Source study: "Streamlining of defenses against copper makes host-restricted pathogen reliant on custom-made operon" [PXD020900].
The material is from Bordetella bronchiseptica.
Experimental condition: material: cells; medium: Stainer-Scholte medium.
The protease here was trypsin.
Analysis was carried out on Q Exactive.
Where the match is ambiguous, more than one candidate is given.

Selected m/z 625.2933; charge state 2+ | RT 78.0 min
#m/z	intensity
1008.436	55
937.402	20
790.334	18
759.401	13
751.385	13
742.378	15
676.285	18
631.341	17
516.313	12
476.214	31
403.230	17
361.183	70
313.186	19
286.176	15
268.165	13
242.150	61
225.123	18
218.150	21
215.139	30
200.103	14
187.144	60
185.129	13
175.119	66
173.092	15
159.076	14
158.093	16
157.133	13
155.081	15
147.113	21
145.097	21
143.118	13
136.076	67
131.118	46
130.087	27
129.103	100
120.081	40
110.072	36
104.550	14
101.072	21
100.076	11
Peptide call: IQAFNAEN(+0.98)GER (prob. 99%)
PTMs: deamidation on N8 | Chemical formula: C52H80N16O20 | Mass error: -1.1 ppm | Intensity explained: 40% | Backbone bonds with an ion: 7 of 10 | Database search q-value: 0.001 | Precursor neutral mass: 1248.572 Da | Stretches of unproven order: I1-Q2, A6-E7, G9-E10
Fragment annotation: Q immonium = 101.072; F immonium = 120.081; y1-NH3 = 158.093; y1 = 175.119; b2-NH3 = 225.123; b2 = 242.150; b3 = 313.186; y3 = 361.183; y4 = 476.214; y6 = 676.285; y7 = 790.334; y8 = 937.402; y9 = 1008.436